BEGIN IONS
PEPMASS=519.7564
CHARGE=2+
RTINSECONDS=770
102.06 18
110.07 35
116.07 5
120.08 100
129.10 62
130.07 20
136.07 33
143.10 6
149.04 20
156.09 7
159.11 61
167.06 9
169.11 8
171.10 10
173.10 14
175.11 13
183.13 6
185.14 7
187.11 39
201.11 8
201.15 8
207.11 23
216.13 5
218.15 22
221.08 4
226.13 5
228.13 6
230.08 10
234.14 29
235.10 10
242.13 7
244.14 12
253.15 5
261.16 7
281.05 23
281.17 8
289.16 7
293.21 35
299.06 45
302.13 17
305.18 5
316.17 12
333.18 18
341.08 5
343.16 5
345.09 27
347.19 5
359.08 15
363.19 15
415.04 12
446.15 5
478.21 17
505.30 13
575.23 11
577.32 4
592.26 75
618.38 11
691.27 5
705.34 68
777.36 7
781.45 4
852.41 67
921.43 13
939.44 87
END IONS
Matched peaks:
y2 +SK	234.14
y3 +E	363.19
y4 +D	478.21
y5 +N	592.26
y6 +I	705.34
y7 +F	852.41
y8 +S	939.44
b2 +VS	187.11
y2-H2O	216.13
y5-NH3	575.23
y8-H2O	921.43
b3-H2O	316.17
internal FI	261.16
internal IND	343.16
internal NDES	446.15
imm(E)	102.06
imm(F)	120.08
Candidate sequences:
1. VSFINDESK (confident)
Calculated mass: 1037.5029 Da
Share of listed intensity explained: 45%
Cleavages seen: 7 of 8
Neutral mass: 1037.498 Da

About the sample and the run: The proteins had been digested by trypsin.